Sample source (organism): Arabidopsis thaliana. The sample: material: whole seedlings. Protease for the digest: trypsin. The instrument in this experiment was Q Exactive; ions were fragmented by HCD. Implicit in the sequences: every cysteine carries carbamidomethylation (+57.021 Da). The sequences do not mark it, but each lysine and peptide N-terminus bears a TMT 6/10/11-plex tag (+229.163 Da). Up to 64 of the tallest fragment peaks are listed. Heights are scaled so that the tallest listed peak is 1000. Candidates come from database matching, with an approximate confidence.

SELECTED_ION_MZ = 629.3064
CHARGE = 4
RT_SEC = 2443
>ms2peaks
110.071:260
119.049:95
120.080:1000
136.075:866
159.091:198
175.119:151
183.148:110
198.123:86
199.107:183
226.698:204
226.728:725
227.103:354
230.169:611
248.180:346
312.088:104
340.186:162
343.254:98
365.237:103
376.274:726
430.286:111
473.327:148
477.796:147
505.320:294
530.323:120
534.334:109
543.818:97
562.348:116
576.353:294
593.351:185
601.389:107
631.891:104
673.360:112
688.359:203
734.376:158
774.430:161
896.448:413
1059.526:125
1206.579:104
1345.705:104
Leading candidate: VTYTSDYFPELMDM[Oxidation]AEK - uncertain; alternatively VTYTSDYFPELM[Oxidation]DMAEK - uncertain
Measured neutral mass: 2513.196 Da
Matched peaks, taking the likeliest candidate:
  120.080 Imm-F
  136.075 Imm-Y
  199.107 int PE-28
  227.103 int PE
  230.169 intact tag
  340.186 int PEL
  376.274 y1
  430.286 b2
  505.320 y2
  576.353 y3
  593.351 b3
  896.448 b6
  1059.526 b7
  1206.579 b8